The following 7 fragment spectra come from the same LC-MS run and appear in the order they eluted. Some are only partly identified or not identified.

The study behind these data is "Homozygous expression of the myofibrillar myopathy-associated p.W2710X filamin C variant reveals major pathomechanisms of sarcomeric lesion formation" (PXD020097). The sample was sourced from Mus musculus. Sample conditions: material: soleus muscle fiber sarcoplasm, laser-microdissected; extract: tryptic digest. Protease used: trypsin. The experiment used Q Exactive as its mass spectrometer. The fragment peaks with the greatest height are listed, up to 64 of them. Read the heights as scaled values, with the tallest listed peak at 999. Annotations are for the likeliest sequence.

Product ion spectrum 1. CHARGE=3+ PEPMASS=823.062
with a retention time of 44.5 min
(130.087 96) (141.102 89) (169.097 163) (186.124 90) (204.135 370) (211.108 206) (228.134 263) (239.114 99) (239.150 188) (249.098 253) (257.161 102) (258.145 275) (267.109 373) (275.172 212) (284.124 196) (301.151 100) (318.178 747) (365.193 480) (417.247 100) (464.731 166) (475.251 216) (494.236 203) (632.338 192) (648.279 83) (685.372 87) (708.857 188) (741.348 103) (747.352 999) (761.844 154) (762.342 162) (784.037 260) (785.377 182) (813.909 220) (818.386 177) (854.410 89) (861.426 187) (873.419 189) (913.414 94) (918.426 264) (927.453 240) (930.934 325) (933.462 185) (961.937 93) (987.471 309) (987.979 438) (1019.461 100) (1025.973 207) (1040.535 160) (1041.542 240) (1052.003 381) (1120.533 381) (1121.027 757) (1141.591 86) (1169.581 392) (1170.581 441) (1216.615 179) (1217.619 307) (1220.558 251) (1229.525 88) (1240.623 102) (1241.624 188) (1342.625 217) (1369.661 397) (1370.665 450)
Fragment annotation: no assignments
First choice: unknown
Precursor neutral mass: 2466.164 Da

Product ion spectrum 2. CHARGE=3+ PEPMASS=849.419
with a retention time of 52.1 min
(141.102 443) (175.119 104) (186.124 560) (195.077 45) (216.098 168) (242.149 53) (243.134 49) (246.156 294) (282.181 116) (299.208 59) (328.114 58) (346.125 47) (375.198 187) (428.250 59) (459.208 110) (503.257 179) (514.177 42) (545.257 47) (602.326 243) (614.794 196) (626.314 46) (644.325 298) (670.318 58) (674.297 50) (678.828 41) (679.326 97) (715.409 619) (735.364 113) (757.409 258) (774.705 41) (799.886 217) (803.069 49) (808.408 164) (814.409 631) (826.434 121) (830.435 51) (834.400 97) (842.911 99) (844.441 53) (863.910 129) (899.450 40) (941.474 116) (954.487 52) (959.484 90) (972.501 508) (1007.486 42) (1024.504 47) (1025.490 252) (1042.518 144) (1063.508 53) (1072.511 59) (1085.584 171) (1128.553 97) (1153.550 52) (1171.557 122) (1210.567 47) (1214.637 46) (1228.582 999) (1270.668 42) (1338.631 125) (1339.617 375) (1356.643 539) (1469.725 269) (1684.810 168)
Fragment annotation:
ion	m/z
y_1 +R	175.119
y_2 +A	246.156
y_3 +E	375.198
y_4 +Q	503.257
y_5 +V	602.326
y_6 +I	715.409
y_7 +D	830.435
y_8 +E	959.484
b_3++ +K(glut)LE	243.134
y_8-H2O	941.474
y_9-H2O	1072.511
int(ETD-H2O)	328.114
int(ETD)	346.125
int(LETD)	459.208
First choice: K(glut)LETDISQIQGEMEDIVQEAR
Confidence: good, 90%
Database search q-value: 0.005
Precursor neutral mass: 2545.235 Da

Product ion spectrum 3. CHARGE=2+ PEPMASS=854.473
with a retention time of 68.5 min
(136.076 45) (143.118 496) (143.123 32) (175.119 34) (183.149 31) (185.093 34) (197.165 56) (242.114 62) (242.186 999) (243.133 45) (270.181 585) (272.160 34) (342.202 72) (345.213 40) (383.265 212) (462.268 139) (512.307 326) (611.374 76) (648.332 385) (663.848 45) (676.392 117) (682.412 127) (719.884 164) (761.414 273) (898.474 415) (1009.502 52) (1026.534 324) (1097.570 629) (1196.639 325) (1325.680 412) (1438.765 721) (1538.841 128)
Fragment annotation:
ion	m/z
y_1 +R	175.119
y_4 +STV	462.268
y_6 +GE	648.332
y_7 +L	761.414
y_8 +H	898.474
y_9 +Q	1026.534
y_10 +A	1097.570
y_11 +V	1196.639
y_12 +E	1325.680
y_13 +L	1438.765
y_13++	719.884
b_2 +(cam)-LV	270.181
b_3 +L	383.265
b_4 +E	512.307
b_5 +V	611.374
b_6 +A	682.412
y_9-NH3	1009.502
a_1	143.118
a_2	242.186
int(LE)	243.133
int(VLE)	342.202
First choice: (cam)-LVLEVAQHLGESTVR
Confidence: tentative, 60%
Next best: something else, tentative, 40%
Precursor neutral mass: 1706.931 Da

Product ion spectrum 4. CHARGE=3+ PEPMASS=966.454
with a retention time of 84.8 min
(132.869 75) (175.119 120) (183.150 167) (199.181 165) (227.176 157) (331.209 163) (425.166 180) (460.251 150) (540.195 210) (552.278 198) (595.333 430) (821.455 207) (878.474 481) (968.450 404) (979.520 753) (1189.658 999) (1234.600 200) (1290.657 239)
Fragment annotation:
ion	m/z
y_1 +R	175.119
y_2 +K(fo)	331.209
y_3 +E	460.251
y_6 +YVV	821.455
y_7 +G	878.474
y_8 +T	979.520
y_10 +PL	1189.658
y_10++	595.333
b_5	552.278
b_8 +TWE	968.450
int(PPDD)	425.166
int(PPDDD)	540.195
First choice: DSVHLTWEPPDDDGGSPLTGYVVEK(fo)R
Confidence: tentative, 40%
Next best: something else, tentative, 60%
Precursor neutral mass: 2896.340 Da

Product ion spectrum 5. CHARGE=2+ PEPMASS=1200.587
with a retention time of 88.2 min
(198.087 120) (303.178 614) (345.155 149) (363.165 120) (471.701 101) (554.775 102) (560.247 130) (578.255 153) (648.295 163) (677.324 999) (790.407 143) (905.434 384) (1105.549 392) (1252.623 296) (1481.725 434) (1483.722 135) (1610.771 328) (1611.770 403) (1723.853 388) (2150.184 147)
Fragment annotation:
ion	m/z
y_2 +QR	303.178
y_5 +TED	648.295
y_8 +SGL	905.434
y_10 +TV	1105.549
y_11 +F	1252.623
y_13 +TQ	1481.725
y_14 +E	1610.771
y_15 +I	1723.853
b_3 +(cam)-ASF	363.165
b_5 +TN	578.255
b_6 +V	677.324
b_7 +I	790.407
b_2-H2O	198.087
b_3-H2O	345.155
b_5-H2O	560.247
y_14 iso1	1611.770
First choice: (cam)-ASFTNVIETQFTVSGLTEDQR
Confidence: fair, 75%
Next best: something else, speculative, 25%
Precursor neutral mass: 2399.159 Da

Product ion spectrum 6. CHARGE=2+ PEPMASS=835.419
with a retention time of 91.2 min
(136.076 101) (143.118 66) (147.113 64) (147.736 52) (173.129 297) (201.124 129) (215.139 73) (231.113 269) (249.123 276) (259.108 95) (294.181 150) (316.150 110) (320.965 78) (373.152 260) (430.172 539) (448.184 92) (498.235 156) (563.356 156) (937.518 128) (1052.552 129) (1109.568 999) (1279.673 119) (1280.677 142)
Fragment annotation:
ion	m/z
y_1 +K	147.113
y_2 +F	294.181
y_4 +K(fo)I	563.356
y_7 +C(cam)LT	937.518
y_8 +D	1052.552
y_9 +G	1109.568
y_11 +GL	1279.673
b_4	448.184
b_2-H2O	259.108
b_3-H2O	373.152
b_4-H2O	430.172
a_2	249.123
int(LT)	215.139
y_11 iso1	1280.677
First choice: EFNGLGDC(cam)LTK(fo)IFK
Confidence: good, 90%
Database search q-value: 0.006
Precursor neutral mass: 1668.823 Da

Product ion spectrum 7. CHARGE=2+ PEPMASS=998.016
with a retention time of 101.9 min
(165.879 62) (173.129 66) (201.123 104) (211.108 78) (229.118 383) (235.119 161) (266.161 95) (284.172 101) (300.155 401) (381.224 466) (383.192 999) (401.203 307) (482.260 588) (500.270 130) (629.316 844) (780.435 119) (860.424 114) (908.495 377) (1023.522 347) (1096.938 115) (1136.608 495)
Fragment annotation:
ion	m/z
y_2 +HK	284.172
y_3 +P	381.224
y_7	780.435
y_9 +GA	908.495
y_10 +D	1023.522
y_11 +I	1136.608
b_2 +(fo)-SI	229.118
b_3 +A	300.155
b_4 +T	401.203
b_5 +V	500.270
b_6 +E	629.316
y_2-H2O	266.161
b_2-H2O	211.108
b_4-H2O	383.192
b_5-H2O	482.260
a_2	201.123
int(PH)	235.119
First choice: (fo)-SIATVEMVIDGATGQLPHK
Confidence: good, 90%
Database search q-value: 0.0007
Precursor neutral mass: 1994.017 Da